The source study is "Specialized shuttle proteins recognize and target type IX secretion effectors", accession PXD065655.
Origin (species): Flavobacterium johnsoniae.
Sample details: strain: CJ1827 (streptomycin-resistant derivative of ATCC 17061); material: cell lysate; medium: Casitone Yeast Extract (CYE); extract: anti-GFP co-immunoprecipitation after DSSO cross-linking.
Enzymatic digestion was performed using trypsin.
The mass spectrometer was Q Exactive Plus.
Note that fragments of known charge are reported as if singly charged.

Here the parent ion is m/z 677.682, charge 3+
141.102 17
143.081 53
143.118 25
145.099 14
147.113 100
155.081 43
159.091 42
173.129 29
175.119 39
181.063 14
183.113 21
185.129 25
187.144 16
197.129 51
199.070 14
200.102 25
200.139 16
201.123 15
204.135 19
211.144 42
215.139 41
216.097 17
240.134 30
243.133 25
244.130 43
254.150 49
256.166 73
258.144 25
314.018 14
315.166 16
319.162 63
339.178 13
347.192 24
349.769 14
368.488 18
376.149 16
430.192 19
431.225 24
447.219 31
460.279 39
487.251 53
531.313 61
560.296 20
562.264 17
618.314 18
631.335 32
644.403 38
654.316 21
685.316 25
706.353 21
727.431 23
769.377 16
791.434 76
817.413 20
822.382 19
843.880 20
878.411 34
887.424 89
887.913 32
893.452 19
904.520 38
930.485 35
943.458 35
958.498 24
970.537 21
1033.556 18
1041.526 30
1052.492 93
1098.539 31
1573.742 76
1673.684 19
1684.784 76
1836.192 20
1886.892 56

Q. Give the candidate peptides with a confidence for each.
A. EIKPANESEELM(ox)LALAEK, near certain

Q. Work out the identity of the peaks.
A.
147.113: y_1
347.192: y_3
460.279: y_4
531.313: y_5
644.403: y_6
791.434: y_7
904.520: y_8
1033.556: y_9
243.133: b_2
258.144: y_2-18
727.431: y_7-64
822.382: y_15-17^2
685.316: b_12-18^2
215.139: a_2
256.166: int. ALA

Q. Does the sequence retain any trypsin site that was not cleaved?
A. It has none.